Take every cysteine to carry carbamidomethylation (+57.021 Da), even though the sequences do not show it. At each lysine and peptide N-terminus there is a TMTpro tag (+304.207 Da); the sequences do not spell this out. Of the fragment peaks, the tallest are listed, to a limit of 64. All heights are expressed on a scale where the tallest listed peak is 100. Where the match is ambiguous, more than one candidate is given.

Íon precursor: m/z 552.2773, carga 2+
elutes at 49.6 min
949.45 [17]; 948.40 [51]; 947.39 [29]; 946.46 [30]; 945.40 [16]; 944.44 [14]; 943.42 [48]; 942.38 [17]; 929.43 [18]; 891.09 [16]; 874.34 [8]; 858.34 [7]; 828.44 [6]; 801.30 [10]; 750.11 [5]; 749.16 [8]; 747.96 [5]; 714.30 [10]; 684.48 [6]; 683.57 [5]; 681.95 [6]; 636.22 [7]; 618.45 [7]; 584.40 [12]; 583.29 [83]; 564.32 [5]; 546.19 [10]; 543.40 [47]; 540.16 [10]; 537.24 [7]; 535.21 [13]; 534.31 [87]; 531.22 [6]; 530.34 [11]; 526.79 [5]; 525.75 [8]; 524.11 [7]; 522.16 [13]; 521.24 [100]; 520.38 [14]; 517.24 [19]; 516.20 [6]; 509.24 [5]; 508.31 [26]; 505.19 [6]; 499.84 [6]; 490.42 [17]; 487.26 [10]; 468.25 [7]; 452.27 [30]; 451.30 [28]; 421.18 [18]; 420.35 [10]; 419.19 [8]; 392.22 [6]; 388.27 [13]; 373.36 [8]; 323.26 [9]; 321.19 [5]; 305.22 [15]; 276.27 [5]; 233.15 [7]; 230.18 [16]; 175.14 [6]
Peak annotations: 175.14 = y1 +R | 521.24 = y5 | 636.22 = y6 +D | 468.25 = b1 +Y | 583.29 = b2 +D | 714.30 = b3 +M | 801.30 = b4 +S | 858.34 = b5 +G | 929.43 = b6 +A | 543.40 = precursor-H2O 2+ | 522.16 = y5 13C | 584.40 = b2 13C
Ranking:
#1 YDMSGAR: 95%
PTMs: only the fixed ones
Theoretical neutral mass: 1102.5402 Da
Precursor mass error: -0.1 ppm
Backbone bonds with an ion: 6 of 6
Species: Homo sapiens
Residues whose order the peaks leave open: none

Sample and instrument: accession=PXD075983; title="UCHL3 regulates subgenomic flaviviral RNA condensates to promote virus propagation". Sample from Homo sapiens. The study asks which host proteins associate with Zika virus subgenomic flaviviral RNA (sfRNA) during infection. HEK293 cells expressing a BoxB-tagged sfRNA or a control RNA motif together with the BASU biotin ligase were infected with Zika virus or mock-infected, and biotinylated proteins were captured on streptavidin and quantified by isobaric-labelled LC-MS/MS. Sample details: strain: HEK293; material: streptavidin pulldown of cell lysate; extract: biotinylated proteins (BASU proximity labelling, streptavidin enrichment); mixed conditions: ZIKV sfRNA-BoxB or control RNA motif, Zika virus or mock infection. enzyme=trypsin. The mass spectrometer used was Q Exactive HF, with CID as the fragmentation method. The fragment scans are low resolution (about ±0.5 m/z).